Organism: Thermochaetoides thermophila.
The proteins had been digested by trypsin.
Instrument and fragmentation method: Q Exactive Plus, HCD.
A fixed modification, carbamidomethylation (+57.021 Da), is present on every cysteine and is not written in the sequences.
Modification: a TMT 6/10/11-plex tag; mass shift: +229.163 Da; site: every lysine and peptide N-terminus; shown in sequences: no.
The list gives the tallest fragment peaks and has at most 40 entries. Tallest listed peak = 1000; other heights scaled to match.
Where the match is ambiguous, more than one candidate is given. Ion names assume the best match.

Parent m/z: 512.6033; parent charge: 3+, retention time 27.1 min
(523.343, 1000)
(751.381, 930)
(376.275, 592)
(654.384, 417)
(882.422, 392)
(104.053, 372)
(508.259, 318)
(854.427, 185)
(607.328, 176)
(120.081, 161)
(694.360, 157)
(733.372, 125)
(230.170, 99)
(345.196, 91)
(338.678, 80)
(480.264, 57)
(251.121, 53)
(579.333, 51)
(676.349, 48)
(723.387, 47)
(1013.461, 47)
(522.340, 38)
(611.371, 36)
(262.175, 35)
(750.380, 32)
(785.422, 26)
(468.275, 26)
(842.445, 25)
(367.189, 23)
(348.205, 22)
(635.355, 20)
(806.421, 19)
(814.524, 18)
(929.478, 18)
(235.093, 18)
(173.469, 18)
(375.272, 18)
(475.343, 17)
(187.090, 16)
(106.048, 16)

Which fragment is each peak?
376.275 [y1] | 523.343 [y2] | 262.175 [y2++] | 654.384 [y3] | 785.422 [y4] | 842.445 [y5] | 929.478 [y6] | 345.196 [b1] | 508.259 [b2] | 607.328 [b3] | 694.360 [b4] | 751.381 [b5] | 882.422 [b6] | 1013.461 [b7] | 676.349 [b4-H2O] | 733.372 [b5-H2O] | 480.264 [a2] | 579.333 [a3] | 723.387 [a5] | 854.427 [a6] | 104.053 [immonium M] | 120.081 [immonium F] | 230.170 [tag ion]

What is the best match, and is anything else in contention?
DYVSGMMFK
Posterior probability: 0.99

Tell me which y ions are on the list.
y1, y2, y3, y4, y5 and y6.

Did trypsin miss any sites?
None present.